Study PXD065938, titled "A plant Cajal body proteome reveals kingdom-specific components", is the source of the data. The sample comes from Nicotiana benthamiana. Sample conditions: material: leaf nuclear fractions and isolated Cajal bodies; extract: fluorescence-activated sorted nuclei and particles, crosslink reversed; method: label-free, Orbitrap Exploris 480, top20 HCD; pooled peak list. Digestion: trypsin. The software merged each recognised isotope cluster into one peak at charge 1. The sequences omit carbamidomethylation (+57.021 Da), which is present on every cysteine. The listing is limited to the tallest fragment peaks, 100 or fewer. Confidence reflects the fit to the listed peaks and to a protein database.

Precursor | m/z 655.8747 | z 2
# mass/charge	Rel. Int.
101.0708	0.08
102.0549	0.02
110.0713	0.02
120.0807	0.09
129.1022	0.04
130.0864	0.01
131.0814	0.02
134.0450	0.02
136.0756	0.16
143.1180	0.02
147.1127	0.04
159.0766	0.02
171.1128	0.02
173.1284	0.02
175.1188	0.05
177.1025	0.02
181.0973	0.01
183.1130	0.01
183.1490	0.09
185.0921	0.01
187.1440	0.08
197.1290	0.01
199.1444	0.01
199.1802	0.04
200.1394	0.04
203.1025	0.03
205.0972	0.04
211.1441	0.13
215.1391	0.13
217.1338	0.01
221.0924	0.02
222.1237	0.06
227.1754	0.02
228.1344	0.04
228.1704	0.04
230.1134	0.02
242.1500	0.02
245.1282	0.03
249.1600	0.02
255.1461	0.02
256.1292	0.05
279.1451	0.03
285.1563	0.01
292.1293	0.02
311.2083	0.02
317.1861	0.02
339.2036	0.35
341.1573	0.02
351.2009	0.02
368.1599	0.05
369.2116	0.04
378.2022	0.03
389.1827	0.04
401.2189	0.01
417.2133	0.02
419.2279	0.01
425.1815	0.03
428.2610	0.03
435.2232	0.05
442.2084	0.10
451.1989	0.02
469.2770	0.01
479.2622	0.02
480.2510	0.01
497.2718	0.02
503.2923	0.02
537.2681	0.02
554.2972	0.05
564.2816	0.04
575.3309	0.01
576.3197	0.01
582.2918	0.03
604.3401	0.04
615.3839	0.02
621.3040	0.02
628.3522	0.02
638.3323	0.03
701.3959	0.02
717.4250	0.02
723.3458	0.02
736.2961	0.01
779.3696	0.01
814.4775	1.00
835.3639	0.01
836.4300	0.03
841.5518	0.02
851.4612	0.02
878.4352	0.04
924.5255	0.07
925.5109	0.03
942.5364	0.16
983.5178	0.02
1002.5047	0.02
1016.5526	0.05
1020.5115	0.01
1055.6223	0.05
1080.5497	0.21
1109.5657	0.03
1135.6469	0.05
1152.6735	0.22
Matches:
* SAPLQPLTSIQR, probability 0.99
Calculated monoisotopic mass: 1309.7354 Da
Matched intensity: 48%
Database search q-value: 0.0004
From protein: Nucleolar protein 16 (LOC107787637, A0A1S3ZK16)
Protein positions: 128-139
Neutral mass: 1309.735 Da
Fragment annotation: 175.12: y1 | 503.29: y4 | 604.34: y5 | 717.43: y6 | 814.48: y7 | 942.54: y8 | 1055.62: y9 | 1152.67: y10 | 159.08: b2 | 256.13: b3 | 369.21: b4 | 497.27: b5 | 924.53: y8-H2O | 925.51: y8-NH3 | 1135.65: y10-NH3 | 351.20: b4-H2O | 479.26: b5-H2O | 576.32: b6-H2O | 131.08: a2 | 228.13: a3 | 469.28: a5 | 339.20: internal-PLQ | 101.07: immonium Q